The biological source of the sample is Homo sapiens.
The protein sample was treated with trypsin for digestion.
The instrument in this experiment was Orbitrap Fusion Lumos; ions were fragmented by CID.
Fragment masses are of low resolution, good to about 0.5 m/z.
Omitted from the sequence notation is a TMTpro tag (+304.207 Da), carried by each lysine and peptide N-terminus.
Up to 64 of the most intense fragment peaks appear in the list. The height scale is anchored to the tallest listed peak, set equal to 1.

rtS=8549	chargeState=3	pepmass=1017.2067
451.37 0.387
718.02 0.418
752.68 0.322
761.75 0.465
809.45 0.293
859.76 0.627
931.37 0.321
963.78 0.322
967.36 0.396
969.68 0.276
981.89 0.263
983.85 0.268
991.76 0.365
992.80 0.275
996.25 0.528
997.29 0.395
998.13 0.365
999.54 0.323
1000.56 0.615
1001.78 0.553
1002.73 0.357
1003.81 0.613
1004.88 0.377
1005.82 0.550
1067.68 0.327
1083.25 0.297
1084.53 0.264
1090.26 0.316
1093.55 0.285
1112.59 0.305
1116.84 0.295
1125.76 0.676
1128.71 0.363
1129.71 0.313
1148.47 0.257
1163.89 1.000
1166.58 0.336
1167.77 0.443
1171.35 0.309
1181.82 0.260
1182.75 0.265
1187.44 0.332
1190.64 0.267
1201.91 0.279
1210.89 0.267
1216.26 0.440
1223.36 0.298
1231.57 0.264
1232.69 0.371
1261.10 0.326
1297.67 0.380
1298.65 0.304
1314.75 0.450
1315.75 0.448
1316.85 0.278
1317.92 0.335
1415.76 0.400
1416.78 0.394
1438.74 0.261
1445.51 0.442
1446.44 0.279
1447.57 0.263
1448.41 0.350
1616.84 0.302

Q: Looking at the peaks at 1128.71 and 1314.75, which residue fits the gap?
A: The separation is 186.04, consistent with tryptophan (W) at residue mass 186.08.

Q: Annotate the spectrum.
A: y9 1000.56 | y11 1314.75 | y11 isotope 1315.75 | b9++ 718.02 | y12 1415.76 | y12 isotope 1416.78 | b8 1297.67 | y10 1128.71 | b7 1166.58 | b19++ 1261.10 | y10 isotope 1129.71 | b8 isotope 1298.65 | b18-H2O++ 1223.36 | b22++ 1438.74 | b17++ 1181.82

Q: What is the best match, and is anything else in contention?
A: {"IINTEQYMHSLTWQQALTGLLER": "99%"}

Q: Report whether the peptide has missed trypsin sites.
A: Zero.

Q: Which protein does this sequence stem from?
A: 5'-nucleotidase domain-containing protein 2 (NT5DC2, Q9H857), residues 388 to 410.